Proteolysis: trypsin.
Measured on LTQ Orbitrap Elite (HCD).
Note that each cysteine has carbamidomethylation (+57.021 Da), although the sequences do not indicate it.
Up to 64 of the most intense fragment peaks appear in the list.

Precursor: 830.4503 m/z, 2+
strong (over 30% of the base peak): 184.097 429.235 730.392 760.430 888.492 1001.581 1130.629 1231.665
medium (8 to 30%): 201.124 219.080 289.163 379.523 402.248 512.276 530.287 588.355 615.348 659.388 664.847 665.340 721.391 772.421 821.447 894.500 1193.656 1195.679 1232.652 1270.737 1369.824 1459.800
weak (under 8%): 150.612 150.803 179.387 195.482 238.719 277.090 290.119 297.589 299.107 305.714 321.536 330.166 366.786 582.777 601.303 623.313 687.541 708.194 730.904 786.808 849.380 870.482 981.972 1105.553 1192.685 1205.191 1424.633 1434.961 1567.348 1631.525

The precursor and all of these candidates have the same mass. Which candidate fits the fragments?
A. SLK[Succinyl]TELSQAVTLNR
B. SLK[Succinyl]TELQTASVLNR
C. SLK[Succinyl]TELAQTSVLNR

B, i.e. SLK[Succinyl]TELQTASVLNR. The b and y ion matches total 12 for A, 15 for B and 13 for C.

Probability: 90%
What each peak is:
* 201.124 = b_2
* 289.163 = y_2
* 330.166 = internal K[Succinyl]T
* 402.248 = y_3
* 429.235 = b_3
* 512.276 = b_4-H2O
* 530.287 = b_4
* 588.355 = y_5
* 659.388 = y_6
* 721.391 = y_12-H2O(2+)
* 730.392 = y_12(2+)
* 760.430 = y_7
* 772.421 = b_6
* 821.447 = parent-H2O(2+)
* 870.482 = y_8-H2O
* 888.492 = y_8
* 1001.581 = y_9
* 1130.629 = y_10
* 1231.665 = y_11
* 1459.800 = y_12